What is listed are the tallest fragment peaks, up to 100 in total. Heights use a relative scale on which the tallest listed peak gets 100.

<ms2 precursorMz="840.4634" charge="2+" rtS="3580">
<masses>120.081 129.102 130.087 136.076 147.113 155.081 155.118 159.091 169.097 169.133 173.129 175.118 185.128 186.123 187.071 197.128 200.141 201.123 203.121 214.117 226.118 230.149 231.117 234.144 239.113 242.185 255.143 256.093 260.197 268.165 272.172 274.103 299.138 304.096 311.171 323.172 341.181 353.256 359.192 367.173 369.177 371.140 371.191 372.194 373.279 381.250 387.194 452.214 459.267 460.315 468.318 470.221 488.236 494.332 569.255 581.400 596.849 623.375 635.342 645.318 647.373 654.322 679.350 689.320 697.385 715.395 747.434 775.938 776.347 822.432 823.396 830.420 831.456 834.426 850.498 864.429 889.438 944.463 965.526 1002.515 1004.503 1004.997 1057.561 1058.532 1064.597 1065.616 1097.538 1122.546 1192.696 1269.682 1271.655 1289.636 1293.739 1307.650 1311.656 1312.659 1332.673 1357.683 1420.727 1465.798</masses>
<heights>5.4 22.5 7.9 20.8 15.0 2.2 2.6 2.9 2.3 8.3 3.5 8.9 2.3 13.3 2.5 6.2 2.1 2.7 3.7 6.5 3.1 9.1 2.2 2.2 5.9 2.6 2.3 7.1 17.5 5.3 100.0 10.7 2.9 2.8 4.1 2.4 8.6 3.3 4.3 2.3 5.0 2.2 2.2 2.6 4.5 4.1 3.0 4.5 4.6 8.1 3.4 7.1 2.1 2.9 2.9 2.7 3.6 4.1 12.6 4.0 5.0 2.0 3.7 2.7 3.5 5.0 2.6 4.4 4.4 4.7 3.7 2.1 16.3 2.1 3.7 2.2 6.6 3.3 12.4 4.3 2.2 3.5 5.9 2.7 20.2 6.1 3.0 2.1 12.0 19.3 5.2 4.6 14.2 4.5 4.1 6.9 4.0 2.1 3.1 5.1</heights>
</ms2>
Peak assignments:
* 147.113 = y1
* 260.197 = y2
* 373.279 = y3
* 460.315 = y4
* 623.375 = y5
* 850.498 = y7
* 965.526 = y8
* 1064.597 = y9
* 1192.696 = y10
* 596.849 = y10^2
* 1293.739 = y11
* 647.373 = y11^2
* 747.434 = y13^2
* 775.938 = y14^2
* 187.071 = b2
* 274.103 = b3
* 387.194 = b4
* 488.236 = b5
* 715.395 = b7
* 830.420 = b8
* 944.463 = b9
* 1057.561 = b10
* 1307.650 = b12
* 654.322 = b12^2
* 1420.727 = b13
* 129.102 = y1-H2O
* 130.087 = y1-NH3
* 242.185 = y2-H2O
* 256.093 = b3-H2O
* 369.177 = b4-H2O
* 470.221 = b5-H2O
* 697.385 = b7-H2O
* 1289.636 = b12-H2O
* 645.318 = b12-H2O^2
* 359.192 = a4
* 831.456 = precursor-H2O^2
* 136.076 = imm Y
Peptide: EGSITKVDNLYSILK
Confidence: confident, 99%
Also possible: none close
Molecular formula: C75H126N18O25
Intensity explained: 42%
Bond coverage: 14 of 14
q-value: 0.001
Neutral mass: 1678.912 Da
Peptide ends: one end was not made by the enzyme
Order not fixed by the main ion series: none

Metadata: This one is from Maribacter sp. MAR_2009_72. Sample details: strain: MAR_2009_72 (DSM 29384); material: cells; medium: HaHa_100V with 0.3 g/L casamino acids; treatment: galactose; dose: 2 g/L; time: harvest at OD600 0.25. Protease for the digest: trypsin. Peptides were fragmented with HCD and the spectra were recorded on Q Exactive HF.